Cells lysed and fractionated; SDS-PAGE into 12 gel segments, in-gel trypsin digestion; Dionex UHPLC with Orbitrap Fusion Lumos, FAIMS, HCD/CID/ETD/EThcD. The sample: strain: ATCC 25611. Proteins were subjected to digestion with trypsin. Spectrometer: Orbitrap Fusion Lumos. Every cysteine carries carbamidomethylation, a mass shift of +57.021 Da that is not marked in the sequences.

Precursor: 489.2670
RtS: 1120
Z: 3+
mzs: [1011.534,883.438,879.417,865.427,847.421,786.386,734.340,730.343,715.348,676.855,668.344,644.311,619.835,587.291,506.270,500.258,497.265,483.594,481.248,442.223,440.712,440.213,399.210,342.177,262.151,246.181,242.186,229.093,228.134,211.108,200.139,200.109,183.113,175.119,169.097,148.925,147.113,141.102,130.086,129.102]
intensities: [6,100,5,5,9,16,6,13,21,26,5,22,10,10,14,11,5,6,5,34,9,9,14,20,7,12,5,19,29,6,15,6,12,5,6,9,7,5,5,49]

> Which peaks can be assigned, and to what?
* 175.119 = y1
* 262.151 = y2
* 399.210 = y3
* 200.109 = y3++
* 500.258 = y4
* 587.291 = y5
* 644.311 = y6
* 715.348 = y7
* 786.386 = y8
* 883.438 = y9
* 442.223 = y9++
* 1011.534 = y10
* 506.270 = y10++
* 619.835 = y12++
* 676.855 = y13++
* 228.134 = b2
* 342.177 = b3
* 865.427 = y9-H2O
* 497.265 = y10-H2O++
* 668.344 = y13-NH3++
* 211.108 = b2-NH3
* 200.139 = a2
* 483.594 = prec-NH3+++
* 141.102 = internal PA-CO
* 169.097 = internal PA
* 229.093 = internal NN
* 242.186 = internal LK

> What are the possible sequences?
LNNLKPAAGSTHSR (high, 99%)

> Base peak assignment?
Ion y9 is the peak at m/z 883.438: the last 9 residues (PAAGSTHSR), charge 1+.

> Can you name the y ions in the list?
y1, y2, y3, y4, y5, y6, y7, y8, y9, y10, y12 and y13.